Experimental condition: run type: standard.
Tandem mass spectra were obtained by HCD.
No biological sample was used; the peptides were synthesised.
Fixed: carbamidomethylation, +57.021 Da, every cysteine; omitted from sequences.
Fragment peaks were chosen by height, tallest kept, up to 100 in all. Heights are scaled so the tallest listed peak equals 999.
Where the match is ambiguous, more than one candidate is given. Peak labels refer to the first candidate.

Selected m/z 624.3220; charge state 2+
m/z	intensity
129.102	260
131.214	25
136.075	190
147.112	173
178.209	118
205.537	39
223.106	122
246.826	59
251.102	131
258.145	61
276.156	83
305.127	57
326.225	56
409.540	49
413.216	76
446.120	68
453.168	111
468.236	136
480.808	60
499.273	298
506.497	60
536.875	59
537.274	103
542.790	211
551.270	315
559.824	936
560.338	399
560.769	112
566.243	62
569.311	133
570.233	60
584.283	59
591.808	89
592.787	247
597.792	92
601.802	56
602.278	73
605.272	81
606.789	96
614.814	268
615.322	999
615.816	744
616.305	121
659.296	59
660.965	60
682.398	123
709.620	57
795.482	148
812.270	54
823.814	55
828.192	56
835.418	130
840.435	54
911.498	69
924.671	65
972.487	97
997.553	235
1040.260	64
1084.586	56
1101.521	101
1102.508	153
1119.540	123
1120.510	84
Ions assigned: y1-H2O 129.102; imm(Y) 136.075; y1 147.112; a2 223.106; b2 251.102; y2-H2O 258.145; y2 276.156; y3 413.216; b4 453.168; y8^2 499.273; y9^2 542.790; b9^2 551.270; b5 566.243; y4 569.311; parent-H2O^2 615.322; parent-NH3^2 615.816; y5 682.398; y6 795.482; b7 835.418; b8 972.487; y8 997.553; y9 1084.586; b9 1101.521
Best candidate: YSSDLIRHEK
Posterior probability: 99%
Other possibilities: none found
PTMs: none
Chemical formula: C54H86N16O18
Monoisotopic mass: 1246.6306 Da
Bonds covered: 8 of 9